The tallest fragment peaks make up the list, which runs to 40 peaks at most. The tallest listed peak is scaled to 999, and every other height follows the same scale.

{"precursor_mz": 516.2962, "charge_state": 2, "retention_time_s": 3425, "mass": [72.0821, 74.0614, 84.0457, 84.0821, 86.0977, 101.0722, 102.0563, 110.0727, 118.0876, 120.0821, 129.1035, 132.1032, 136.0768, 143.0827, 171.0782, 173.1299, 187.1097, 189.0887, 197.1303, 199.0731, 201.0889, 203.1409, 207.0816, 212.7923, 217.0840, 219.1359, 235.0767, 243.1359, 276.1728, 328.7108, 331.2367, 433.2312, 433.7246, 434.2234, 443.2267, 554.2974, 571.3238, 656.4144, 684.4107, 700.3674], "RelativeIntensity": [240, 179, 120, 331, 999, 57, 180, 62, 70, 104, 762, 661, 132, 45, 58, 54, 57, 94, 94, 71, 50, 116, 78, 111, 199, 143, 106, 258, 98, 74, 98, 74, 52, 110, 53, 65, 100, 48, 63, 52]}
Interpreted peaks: 86.0977: imm. L/I, 132.1032: y1, 84.0821: imm. K-NH3, 243.1359: y2-H2O, 102.0563: imm. E, 84.0457: imm. E-H2O, 571.3238: b5, 554.2974: b5-NH3, 684.4107: b6, 101.0722: imm. Q, 443.2267: internal LSQN, 656.4144: a6
Likeliest peptide: KLSQNISEL (prob. 90%)
PTMs: none; Formula: C44H78N12O16; Explained intensity: 46%; Bonds covered: 3 of 8; From protein: Mitotic checkpoint serine/threonine-protein kinase BUB1 beta (BUB1B, O60566); Protein positions: 979-987; Measured neutral mass: 1030.578 Da

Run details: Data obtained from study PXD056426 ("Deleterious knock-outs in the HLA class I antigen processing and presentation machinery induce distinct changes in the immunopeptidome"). Sample origin: Homo sapiens. Experimental condition: strain: HAP1; material: cultured cells; extract: HLA class I immunopeptides (W6/32 immunoprecipitation). The peptides went into the measurement without being digested by a protease. Acquisition details: instrument Q Exactive HF, fragmentation HCD.